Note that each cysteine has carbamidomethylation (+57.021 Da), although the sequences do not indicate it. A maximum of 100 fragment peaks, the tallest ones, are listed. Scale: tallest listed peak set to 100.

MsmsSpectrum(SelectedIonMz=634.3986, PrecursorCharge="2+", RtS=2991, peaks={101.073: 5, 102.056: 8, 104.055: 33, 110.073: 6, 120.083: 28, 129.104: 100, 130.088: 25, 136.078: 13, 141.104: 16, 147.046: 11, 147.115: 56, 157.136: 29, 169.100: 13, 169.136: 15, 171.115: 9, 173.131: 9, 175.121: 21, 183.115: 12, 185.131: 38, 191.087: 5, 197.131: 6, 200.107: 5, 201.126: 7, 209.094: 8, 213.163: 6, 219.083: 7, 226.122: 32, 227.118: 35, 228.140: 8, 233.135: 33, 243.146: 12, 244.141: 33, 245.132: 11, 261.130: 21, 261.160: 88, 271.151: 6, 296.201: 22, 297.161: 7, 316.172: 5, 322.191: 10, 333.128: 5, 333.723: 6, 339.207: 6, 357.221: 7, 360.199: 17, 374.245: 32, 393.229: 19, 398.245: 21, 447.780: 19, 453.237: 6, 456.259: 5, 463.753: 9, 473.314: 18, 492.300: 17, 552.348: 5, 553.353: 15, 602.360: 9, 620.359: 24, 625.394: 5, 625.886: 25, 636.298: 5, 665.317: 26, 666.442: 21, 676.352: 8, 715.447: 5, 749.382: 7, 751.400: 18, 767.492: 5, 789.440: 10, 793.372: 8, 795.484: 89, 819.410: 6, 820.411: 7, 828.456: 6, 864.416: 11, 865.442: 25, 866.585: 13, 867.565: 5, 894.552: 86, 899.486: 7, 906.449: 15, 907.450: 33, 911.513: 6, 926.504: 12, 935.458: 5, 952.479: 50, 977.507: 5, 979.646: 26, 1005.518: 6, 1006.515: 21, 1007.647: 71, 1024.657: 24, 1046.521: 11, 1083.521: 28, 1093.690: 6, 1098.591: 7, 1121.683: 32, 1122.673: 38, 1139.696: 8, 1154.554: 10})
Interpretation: SRPVLLEVLNK
Probability correct: 99%
Mods: none
Molecular formula: C57H102N16O16
Error: +13.1 ppm
Backbone bonds with an ion: 7 of 10
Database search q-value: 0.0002
Order not shown by the fragments: S1-R2, P3-L5
Interpreted peaks: 147.115 = y1, 261.160 = y2, 374.245 = y3, 473.314 = y4, 602.360 = y5, 715.447 = y6, 1024.657 = y9, 244.141 = b2, 553.353 = b5, 666.442 = b6, 333.723 = b6 2+, 795.484 = b7, 398.245 = b7 2+, 894.552 = b8, 447.780 = b8 2+, 1007.647 = b9, 1121.683 = b10, 129.104 = y1-H2O, 130.088 = y1-NH3, 357.221 = y3-NH3, 227.118 = b2-NH3, 767.492 = a7, 979.646 = a9, 1093.690 = a10, 625.394 = prec-H2O 2+, 625.886 = prec-NH3 2+, 552.348 = internal PVLLE, 102.056 = imm E

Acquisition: Sample details: material: bacterial cells; medium: meat simulation medium; time: exponential growth phase. Proteins were cut into peptides with trypsin. Measured on Q Exactive HF-X (HCD).